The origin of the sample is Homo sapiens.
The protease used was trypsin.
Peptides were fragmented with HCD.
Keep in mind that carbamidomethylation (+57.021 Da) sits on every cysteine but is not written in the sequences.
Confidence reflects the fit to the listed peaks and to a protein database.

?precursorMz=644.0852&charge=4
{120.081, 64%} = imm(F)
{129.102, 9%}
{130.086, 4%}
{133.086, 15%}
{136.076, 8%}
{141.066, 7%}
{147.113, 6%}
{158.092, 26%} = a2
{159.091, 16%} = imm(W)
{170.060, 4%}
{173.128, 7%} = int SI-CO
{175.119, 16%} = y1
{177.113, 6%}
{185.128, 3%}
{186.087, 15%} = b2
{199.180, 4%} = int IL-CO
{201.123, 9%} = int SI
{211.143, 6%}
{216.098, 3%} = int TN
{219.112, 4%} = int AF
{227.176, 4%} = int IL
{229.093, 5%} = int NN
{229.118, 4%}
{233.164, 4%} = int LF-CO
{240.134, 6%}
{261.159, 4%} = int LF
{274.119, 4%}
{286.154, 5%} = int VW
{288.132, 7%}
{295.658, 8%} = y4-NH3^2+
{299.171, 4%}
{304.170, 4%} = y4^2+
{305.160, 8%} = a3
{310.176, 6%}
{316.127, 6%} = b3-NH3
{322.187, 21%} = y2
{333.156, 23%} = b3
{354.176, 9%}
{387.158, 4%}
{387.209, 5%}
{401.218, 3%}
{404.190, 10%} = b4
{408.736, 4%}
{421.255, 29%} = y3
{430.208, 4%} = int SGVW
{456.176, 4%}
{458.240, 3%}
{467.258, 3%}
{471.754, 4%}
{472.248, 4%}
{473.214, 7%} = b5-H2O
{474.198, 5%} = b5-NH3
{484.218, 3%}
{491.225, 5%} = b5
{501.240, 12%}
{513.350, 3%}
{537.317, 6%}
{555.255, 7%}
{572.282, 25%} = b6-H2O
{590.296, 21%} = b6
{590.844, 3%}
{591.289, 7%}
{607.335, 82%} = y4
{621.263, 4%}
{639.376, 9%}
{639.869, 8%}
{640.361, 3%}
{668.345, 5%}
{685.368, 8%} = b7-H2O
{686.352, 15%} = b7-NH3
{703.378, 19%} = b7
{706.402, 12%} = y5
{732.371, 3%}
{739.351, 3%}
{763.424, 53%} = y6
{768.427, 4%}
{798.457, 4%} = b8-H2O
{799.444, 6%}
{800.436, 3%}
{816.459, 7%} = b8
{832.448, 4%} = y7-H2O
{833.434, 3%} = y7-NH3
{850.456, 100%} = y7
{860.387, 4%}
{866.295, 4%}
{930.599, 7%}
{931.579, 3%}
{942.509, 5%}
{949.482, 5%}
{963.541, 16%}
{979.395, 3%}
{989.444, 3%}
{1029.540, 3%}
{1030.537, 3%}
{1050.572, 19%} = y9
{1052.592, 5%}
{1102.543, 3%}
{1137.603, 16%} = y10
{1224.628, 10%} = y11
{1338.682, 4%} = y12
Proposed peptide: NAFASVILFGTNNSSSISGVWVFR
Estimated probability: 99%
Monoisotopic mass: 2572.3074 Da | Precursor mass error: +1.7 ppm | Cleavages seen: 18 of 23 | Taxon: Homo sapiens | Observed mass: 2572.312 Da | Order not shown by the fragments: N1-A2, F9-N12, S16-I17